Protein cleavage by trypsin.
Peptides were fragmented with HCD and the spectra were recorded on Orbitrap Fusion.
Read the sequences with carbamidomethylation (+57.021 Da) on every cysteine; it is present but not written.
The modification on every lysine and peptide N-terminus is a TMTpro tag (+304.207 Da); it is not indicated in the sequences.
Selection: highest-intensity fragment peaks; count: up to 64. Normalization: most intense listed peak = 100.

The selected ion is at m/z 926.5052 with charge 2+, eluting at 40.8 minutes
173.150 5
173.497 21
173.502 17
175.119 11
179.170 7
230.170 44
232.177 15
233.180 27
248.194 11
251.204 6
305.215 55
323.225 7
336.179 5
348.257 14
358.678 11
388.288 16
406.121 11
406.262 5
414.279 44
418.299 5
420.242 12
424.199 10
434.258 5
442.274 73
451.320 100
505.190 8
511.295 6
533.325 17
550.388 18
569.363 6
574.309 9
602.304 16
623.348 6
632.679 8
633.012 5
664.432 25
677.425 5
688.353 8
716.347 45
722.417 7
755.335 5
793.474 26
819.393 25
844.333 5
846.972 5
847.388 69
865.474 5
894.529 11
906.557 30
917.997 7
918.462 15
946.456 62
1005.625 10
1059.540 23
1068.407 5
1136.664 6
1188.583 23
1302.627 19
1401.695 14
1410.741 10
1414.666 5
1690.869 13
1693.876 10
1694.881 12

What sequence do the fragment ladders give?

The precursor at m/z 926.5052 with charge 2+ has a neutral mass of 1850.996 Da.

y series, C-terminal end first, starting from the mass of water plus a proton (19.018):
y1 451.320: +432.302 = K(+304.21)
y2 550.388: +99.068 = V
y3 664.432: +114.044 = N
y4 793.474: +129.042 = E
y5 906.557: +113.083 = L/I
y6 1005.625: +99.068 = V
y7 1136.664: +131.039 = M
y9 1410.741: +274.077 = tentatively C(+57.02) + N, order unknown
Final y -> MH+: 441.26 = H with the terminal +304.21

b ions, from the N-terminus, starting at a proton (1.007):
b1 442.274: +441.267 = H with the terminal +304.21
b2 602.304: +160.030 = C(+57.02)
b3 716.347: +114.043 = N
b4 847.388: +131.041 = M
b5 946.456: +99.068 = V
b6 1059.540: +113.084 = L/I
b7 1188.583: +129.043 = E
b8 1302.627: +114.044 = N
b9 1401.695: +99.068 = V
Remainder from the last b ion to MH+ minus water: 432.30 = K(+304.21)

Record: peptide HCNMVLENVK, matched; mass 1850.999 Da, calculated. Caveat: nothing in these steps tells L from I.

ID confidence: confident
Assigned peaks: 305.22 -> whole tag; 406.12 -> CNM internal; 414.28 -> a1; 442.27 -> b1; 451.32 -> y1; 505.19 -> CNMV internal; 550.39 -> y2; 574.31 -> a2; 602.30 -> b2; 664.43 -> y3; 688.35 -> a3; 716.35 -> b3; 793.47 -> y4; 819.39 -> a4; 847.39 -> b4; 906.56 -> y5; 918.00 -> prec-17(2+); 918.46 -> a5; 946.46 -> b5; 1005.63 -> y6; 1059.54 -> b6; 1136.66 -> y7; 1188.58 -> b7; 1302.63 -> b8; 1401.70 -> b9; 1410.74 -> y9